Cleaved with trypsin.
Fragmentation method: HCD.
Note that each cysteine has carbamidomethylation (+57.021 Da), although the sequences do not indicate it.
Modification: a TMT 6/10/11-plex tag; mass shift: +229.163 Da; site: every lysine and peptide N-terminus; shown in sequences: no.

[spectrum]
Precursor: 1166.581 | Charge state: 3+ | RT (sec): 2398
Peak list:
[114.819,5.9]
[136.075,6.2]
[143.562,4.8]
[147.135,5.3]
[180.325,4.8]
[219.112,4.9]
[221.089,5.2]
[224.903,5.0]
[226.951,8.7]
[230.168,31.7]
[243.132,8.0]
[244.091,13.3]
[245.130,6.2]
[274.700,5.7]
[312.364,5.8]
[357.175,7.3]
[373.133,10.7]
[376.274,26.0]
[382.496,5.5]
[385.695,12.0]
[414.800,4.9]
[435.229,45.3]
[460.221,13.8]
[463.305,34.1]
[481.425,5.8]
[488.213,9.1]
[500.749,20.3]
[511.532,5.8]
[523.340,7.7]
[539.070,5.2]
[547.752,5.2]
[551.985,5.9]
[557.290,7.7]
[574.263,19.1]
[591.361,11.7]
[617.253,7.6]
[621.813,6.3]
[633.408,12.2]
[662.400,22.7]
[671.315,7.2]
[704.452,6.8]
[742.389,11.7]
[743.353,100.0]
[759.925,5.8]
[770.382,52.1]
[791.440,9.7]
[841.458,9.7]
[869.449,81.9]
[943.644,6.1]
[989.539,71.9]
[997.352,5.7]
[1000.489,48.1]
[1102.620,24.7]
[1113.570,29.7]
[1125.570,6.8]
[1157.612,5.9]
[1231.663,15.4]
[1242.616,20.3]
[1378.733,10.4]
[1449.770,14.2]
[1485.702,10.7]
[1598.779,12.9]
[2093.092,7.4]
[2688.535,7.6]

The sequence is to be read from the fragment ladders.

Precursor at m/z 1166.581 and 3+, hence neutral mass 3496.721 Da.

With water plus a proton (19.018) as the starting point, the y ladder from the C-terminus reads:
y1 376.274: +357.256 = K(+229.16)
y2 463.305: +87.031 = S
y3 591.361: +128.056 = Q
y4 662.400: +71.039 = A
y5 791.440: +129.040 = E
y7 989.539: +198.099 = tentatively P + T, order unknown
y8 1102.620: +113.081 = L/I
y9 1231.663: +129.043 = E
y10 1378.733: +147.070 = F
y11 1449.770: +71.037 = A
MH+ - last y ion: 2047.96 = unidentified residues

For the b series, read from the N-terminus and start from a proton (1.007):
b2 460.221: +459.214 = perhaps D + D, after taking off the terminal +229.16
b3 574.263: +114.042 = N
b4 671.315: +97.052 = P
b5 770.382: +99.067 = V
b6 869.449: +99.067 = V
b7 1000.489: +131.040 = M
b8 1113.570: +113.081 = L/I
b9 1242.616: +129.046 = E
b11 1485.702: +243.086 = tentatively D + Q, or E + N, or G + W, order unknown
b12 1598.779: +113.077 = L/I

Between the cleavages of b 1598.779 and y 1449.770, by the precursor mass: 450.19 = unidentified residues

That gives (459.214 Da)NPVVMLE(243.086 Da)L(450.19 Da)AFEL(198.099 Da)EAQSK; these steps do not settle the rest. Any L could be I.

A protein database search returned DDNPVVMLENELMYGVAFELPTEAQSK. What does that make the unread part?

Gap 459.214 -> (tmt)-DD (459.217)
Gap 243.086 -> NE (243.086)
Gap 450.19 -> MYGV (450.194)
Gap 198.099 -> PT (198.100)
Total: 3496.751 Da calculated, 3496.721 Da from the precursor.

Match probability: 0.99
Fragment assignments: y1 at 376.274, y2 at 463.305, y3 at 591.361, y4 at 662.400, y5 at 791.440, y7 at 989.539, y8 at 1102.620, y9 at 1231.663, y10 at 1378.733, y11 at 1449.770, b2 at 460.221, b3 at 574.263, b4 at 671.315, b5 at 770.382, b6 at 869.449, b7 at 1000.489, b8 at 1113.570, b9 at 1242.616, b11 at 1485.702, b12 at 1598.779, a5 at 742.389, a6 at 841.458, internal AF at 219.112, internal YG at 221.089, internal LE at 243.132, internal EN at 244.091, internal ML at 245.130, internal LEN at 357.175, internal ENE at 373.133, internal MLEN at 488.213, immonium Y at 136.075, cleaved tag at 230.168